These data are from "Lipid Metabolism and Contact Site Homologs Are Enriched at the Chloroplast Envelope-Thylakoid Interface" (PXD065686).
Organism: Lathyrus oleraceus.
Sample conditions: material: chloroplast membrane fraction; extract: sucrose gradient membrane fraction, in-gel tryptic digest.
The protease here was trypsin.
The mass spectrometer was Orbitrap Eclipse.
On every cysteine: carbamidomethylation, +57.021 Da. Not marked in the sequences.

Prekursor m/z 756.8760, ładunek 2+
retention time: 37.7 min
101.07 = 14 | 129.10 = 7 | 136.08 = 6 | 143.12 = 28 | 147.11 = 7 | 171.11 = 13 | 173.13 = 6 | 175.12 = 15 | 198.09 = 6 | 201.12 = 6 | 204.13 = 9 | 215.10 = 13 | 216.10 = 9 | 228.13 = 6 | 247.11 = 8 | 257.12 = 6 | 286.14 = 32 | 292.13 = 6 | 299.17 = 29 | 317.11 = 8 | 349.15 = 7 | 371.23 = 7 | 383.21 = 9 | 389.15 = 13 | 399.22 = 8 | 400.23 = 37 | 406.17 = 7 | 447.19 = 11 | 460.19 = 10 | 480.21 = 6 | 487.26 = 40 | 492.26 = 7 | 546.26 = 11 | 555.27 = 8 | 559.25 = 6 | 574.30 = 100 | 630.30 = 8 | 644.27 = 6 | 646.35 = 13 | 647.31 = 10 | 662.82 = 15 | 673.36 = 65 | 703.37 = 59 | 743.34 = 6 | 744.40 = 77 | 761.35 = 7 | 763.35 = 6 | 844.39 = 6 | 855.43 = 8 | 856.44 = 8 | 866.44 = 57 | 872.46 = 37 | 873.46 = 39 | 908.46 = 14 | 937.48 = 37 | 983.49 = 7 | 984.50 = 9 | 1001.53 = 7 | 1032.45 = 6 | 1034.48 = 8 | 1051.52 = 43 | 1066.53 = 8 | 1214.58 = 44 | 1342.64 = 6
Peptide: AVQYNAYGGGSNALK (prob. 0.99)
Modified residues: none
Molecular formula: C66H101N19O22
Precursor error: +0.4 ppm
Intensity explained: 36%
Precursor neutral mass: 1511.737 Da
Fragment assignments: y1 at 147.11, y7 at 646.35, y8 at 703.37, y9 at 866.44, y10 at 937.48, y11 at 1051.52, y12 at 1214.58, y13 at 1342.64, b2 at 171.11, b3 at 299.17, b6 at 647.31, y1-H2O at 129.10, y13-H2O++ at 662.82, b5-NH3 at 559.25, a2 at 143.12, internal-AYG at 292.13, internal-YNA at 349.15, internal-QYN at 406.17, immonium Q at 101.07, immonium Y at 136.08